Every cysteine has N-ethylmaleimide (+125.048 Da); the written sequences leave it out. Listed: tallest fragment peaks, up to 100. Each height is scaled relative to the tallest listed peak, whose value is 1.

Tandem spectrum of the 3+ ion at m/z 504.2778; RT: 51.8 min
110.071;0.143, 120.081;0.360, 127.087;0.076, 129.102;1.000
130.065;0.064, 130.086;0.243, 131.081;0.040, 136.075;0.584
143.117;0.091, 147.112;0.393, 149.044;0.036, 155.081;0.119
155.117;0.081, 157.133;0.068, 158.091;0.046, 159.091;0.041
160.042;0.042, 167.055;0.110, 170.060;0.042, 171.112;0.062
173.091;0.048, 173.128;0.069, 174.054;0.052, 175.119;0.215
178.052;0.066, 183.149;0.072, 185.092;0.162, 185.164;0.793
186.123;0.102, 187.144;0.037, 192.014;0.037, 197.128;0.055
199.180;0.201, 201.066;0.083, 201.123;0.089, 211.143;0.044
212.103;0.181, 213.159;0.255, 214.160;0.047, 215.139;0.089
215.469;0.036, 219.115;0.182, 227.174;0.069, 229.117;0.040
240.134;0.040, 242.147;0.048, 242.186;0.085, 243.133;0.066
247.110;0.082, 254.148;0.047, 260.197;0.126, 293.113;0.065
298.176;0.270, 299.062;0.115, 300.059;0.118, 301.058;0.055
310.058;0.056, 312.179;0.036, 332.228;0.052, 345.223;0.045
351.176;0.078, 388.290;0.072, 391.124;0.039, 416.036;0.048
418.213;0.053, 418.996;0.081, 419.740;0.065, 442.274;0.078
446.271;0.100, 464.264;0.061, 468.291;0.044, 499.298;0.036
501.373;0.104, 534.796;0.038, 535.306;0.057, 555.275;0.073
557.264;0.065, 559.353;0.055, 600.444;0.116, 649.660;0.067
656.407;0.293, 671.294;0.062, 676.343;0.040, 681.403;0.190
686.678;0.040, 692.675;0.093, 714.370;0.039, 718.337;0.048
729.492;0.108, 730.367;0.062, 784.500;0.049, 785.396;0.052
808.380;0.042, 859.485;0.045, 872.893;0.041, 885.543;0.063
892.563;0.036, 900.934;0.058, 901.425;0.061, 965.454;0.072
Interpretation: M[+15.9949]VVDSAYEVIKLK
Confidence: 99%
Error: +0.2 ppm
Cleavages seen: 8 of 12
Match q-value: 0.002
Marked peaks:
* 129.102 = y1-H2O
* 130.086 = y1-NH3
* 136.075 = imm Y
* 147.112 = y1
* 219.115 = a2
* 242.186 = y2-H2O
* 247.110 = b2
* 260.197 = y2
* 388.290 = y3
* 501.373 = y4
* 555.275 = b6-CH4SO
* 600.444 = y5
* 718.337 = b7-CH4SO
* 729.492 = y6
* 892.563 = y7

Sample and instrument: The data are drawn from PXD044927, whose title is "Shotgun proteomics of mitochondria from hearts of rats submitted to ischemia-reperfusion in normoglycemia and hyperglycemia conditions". Taxonomy: Rattus norvegicus. Sample details: material: cardiac mitochondria; treatment: ex vivo ischemia-reperfusion; medium: hyperglycemic Krebs-Henseleit buffer. Protease for the digest: trypsin. What were the spectra measured on? Q Exactive HF.